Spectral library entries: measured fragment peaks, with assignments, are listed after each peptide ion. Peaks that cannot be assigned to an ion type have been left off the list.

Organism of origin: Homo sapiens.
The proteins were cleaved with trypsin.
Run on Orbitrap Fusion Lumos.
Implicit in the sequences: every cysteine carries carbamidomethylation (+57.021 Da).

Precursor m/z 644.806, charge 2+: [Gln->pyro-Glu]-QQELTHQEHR
110.0713	16	imm(H)
175.1189	54	y1
240.0977	43	b2
312.1776	71	y2
341.1456	9	a3
352.1137	9	b3-NH3
353.6723	34	y5++
369.1401	83	b3
404.1960	29	y6++
441.2200	33	y3
460.7382	26	y7++
482.2240	13	b4
516.2548	9	y8-H2O++
525.2589	13	y8++
565.2607	9	b5-H2O
569.2787	73	y4
583.2712	28	b5
635.7983	53	precursor-H2O++
636.2952	65	precursor-NH3++
692.3361	11	a6
702.3198	10	b6-H2O
706.3377	100	y5
720.3313	17	b6
807.3857	92	y6
848.3894	22	b7
920.4700	16	y7
977.4319	37	b8
1049.5104	9	y8
1114.4906	18	b9
Estimated probability: 99%

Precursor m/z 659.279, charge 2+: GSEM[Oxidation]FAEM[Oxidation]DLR
127.0503	11	b2-H2O
145.0608	9	b2
175.1189	21	y1
256.0927	30	b3-H2O
259.0745	18	internal EM[Oxidation]-H2O
267.1160	10	internal M[Oxidation]F-CO
274.1032	24	b3
277.0851	21	internal EM[Oxidation]
288.2028	72	y2
295.1111	8	internal M[Oxidation]F
403.1281	28	b4-H2O
403.2296	14	y3
421.1379	12	b4
486.2668	9	y4-CH4SO
490.7285	11	y8-CH4SO++
504.2100	12	b5-CH4SO
522.7278	15	y8++
550.2652	26	y4
575.2460	10	b6-CH4SO
615.3094	20	y5-CH4SO
627.2772	29	precursor-CH4SO++
650.2681	7	precursor-H2O++
679.3079	60	y5
686.3465	39	y6-CH4SO
750.3450	100	y6
833.4150	46	y7-CH4SO
897.4135	93	y7
980.4503	23	y8-CH4SO
1044.4487	23	y8
Estimated probability: 99%

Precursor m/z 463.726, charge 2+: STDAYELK
129.1020	29	y1-H2O
130.0862	14	y1-NH3
136.0754	35	imm(Y)
147.1126	26	y1
161.0918	58	a2
171.0761	21	b2-H2O
189.0867	43	b2
217.0815	7	internal TD
260.1963	39	y2
286.1028	11	b3-H2O
293.1119	17	internal YE
304.1135	8	b3
350.1335	14	internal DAY
364.1483	8	internal AYE
371.2320	9	y3-H2O
389.2388	12	y3
454.7231	9	precursor-H2O++
479.1759	22	internal DAYE
552.3021	25	y4
623.3387	40	y5
738.3654	100	y6
839.4137	13	y7
Estimated probability: 99%

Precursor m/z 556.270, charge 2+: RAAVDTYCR
112.0869	7	imm(R-NH3)
133.0431	17	imm(C(cam))
136.0757	16	imm(Y)
157.1083	18	y1-H2O
158.0922	7	y1-NH3
175.1188	72	y1
318.1237	20	y2-NH3
496.2533	14	b5-NH3
513.2777	83	b5
547.7541	100	precursor-NH3++
599.2598	88	y4
614.3256	18	b6
777.3895	27	b7
884.3947	19	y7
955.4303	38	y8
Estimated probability: 99%